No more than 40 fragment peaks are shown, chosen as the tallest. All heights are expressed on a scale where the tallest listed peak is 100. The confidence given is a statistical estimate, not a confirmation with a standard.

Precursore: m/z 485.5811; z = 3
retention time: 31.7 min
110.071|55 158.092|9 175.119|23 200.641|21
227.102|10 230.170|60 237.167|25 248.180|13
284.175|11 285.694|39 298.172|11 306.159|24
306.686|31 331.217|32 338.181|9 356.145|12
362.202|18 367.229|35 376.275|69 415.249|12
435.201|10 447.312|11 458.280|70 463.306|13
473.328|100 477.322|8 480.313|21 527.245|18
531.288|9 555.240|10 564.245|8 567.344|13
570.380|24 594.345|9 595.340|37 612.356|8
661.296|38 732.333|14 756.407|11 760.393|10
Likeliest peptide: (tmt)-LDHQAPEEMR
Match confidence: near certain, 99%
Chemical formula: C58[13C]4H100N17[15N]O20S
Backbone bonds with an ion: 8 of 9
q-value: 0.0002
Order not fixed by the main ion series: L1-D2
Assigned peaks: 458.280 is b2, 230.170 is cleaved tag, 110.071 is imm. H, 661.296 is y5, 595.340 is b3, 306.159 is y2, 175.119 is y1, 362.202 is b4^2, 732.333 is y6, 567.344 is a3, 356.145 is internal-PEE, 298.172 is b3^2, 435.201 is y3, 158.092 is y1-NH3, 564.245 is y4

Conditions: The protein sample was treated with trypsin for digestion.